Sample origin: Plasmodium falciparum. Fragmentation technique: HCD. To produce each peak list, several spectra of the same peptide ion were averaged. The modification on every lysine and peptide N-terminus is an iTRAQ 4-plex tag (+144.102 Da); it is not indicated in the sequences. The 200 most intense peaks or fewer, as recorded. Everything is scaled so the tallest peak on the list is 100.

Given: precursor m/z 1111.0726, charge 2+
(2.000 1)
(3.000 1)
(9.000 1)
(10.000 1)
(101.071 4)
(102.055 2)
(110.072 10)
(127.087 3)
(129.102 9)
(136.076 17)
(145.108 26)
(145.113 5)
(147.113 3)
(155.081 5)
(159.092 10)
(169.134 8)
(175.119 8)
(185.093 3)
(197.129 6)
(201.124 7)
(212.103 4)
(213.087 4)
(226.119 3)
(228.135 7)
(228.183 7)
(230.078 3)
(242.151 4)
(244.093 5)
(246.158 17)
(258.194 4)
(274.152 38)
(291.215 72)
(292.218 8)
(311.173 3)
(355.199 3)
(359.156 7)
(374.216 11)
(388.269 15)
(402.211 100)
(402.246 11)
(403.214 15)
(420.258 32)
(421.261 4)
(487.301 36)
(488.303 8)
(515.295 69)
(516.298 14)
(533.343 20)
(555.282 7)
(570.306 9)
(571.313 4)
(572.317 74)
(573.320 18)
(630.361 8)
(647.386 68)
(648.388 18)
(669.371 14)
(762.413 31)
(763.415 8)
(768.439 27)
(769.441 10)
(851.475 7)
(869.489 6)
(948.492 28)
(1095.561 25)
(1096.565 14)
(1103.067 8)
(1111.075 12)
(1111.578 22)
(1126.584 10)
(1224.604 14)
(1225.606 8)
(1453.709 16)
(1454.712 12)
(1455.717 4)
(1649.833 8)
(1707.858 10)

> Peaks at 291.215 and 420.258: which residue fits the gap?
With a residue mass of 129.043, glutamate (E) matches the gap of 129.043.

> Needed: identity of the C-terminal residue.
It is lysine (K).

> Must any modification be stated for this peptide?
No reportable modification.

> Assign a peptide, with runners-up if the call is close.
- EQLGPVTQEFWDNLEK (near certain)

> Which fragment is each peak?
imm. Q 101.071, imm. E 102.055, int GP-CO 127.087, tag ion 145.108, int GP 155.081, imm. W 159.092, int PV-CO 169.134, int PV 197.129, int VT 201.124, int NL 228.135, int DN 230.078, int QL 242.151, a1 246.158, b1 274.152, y1 291.215, y1 iso1 292.218, int GPVT 355.199, int TQE 359.156, a2 374.216, b2 402.211, y2-H2O 402.246, b2 iso1 403.214, y2 420.258, y2 iso1 421.261, a3 487.301, a3 iso1 488.303, b3 515.295, b3 iso1 516.298, y3 533.343, int PVTQE 555.282, b4 572.317, b4 iso1 573.320, y4-NH3 630.361, y4 647.386, y4 iso1 648.388, b5 669.371, y5 762.413, y5 iso1 763.415, b6 768.439, b6 iso1 769.441, b7-H2O 851.475, b7 869.489, y6 948.492, y7 1095.561, y7 iso1 1096.565, p(2+) 1111.075, p(2+) iso1 1111.578, b9 1126.584, y8 1224.604, y8 iso1 1225.606, y10 1453.709, y10 iso1 1454.712, y10 iso2 1455.717, y12 1649.833